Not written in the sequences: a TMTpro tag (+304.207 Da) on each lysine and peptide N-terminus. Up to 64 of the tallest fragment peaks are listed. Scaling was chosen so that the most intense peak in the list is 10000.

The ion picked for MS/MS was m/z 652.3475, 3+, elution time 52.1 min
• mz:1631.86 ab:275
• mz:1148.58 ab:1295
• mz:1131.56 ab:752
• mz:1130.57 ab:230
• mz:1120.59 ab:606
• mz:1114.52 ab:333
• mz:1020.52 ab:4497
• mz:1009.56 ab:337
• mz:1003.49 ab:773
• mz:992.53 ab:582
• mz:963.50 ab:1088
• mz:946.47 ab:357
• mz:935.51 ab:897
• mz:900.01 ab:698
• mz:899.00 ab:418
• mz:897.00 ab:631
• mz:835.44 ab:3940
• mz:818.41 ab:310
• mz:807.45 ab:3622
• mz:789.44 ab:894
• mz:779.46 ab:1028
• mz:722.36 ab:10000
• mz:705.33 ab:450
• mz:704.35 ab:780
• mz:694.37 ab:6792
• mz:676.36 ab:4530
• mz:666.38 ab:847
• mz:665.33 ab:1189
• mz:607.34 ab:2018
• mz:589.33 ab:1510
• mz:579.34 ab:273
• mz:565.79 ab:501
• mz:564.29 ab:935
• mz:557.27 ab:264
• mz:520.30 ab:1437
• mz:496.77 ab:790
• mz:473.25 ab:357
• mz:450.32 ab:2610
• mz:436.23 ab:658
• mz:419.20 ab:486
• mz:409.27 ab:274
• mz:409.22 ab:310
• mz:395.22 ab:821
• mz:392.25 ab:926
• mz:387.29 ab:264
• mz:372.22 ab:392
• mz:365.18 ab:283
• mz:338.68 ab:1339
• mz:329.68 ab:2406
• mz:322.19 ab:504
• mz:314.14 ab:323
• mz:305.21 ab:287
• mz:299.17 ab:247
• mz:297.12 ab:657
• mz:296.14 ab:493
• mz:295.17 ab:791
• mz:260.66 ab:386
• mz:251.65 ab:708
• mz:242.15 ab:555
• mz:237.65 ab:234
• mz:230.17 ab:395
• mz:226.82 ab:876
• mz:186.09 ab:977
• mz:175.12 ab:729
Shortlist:
- SQSSLQGQIGTQNFR, tentative
- SQSSLQGQLGTQNFR, tentative
These differ only by I and L, which have the same mass.
Precursor neutral mass: 1954.021 Da
Peak identities, assuming the first: 175.12 y1; 186.09 QG internal; 242.15 LQ internal; 299.17 LQG internal; 305.21 tag ion; 314.14 QGQ internal; 322.19 y2; 392.25 b1; 409.22 y7-H2O++; 419.20 y3-NH3; 436.23 y3; 473.25 y8-H2O++; 520.30 b2; 564.29 y4; 565.79 y10-H2O++; 579.34 a3; 589.33 b3-H2O; 607.34 b3; 665.33 y5; 666.38 a4; 676.36 b4-H2O; 694.37 b4; 704.35 y6-H2O; 705.33 y6-NH3; 722.36 y6; 779.46 a5; 789.44 b5-H2O; 807.45 b5; 818.41 y7-NH3; 835.44 y7; 935.51 b6; 946.47 y8-NH3; 963.50 y8; 992.53 b7; 1003.49 y9-NH3; 1020.52 y9; 1120.59 b8; 1130.57 y10-H2O; 1131.56 y10-NH3; 1148.58 y10

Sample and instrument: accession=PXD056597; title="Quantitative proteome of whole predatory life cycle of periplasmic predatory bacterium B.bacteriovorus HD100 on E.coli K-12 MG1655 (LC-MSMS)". The sample analysed here came from Bdellovibrio bacteriovorus HD100. Recorded for this sample: strain: HD100 and K-12 MG1655; material: cell pellet; genotype: wild type; medium: Ca/HEPES buffer. Proteins were subjected to digestion with trypsin. Mass spectrometer: Orbitrap Fusion Lumos.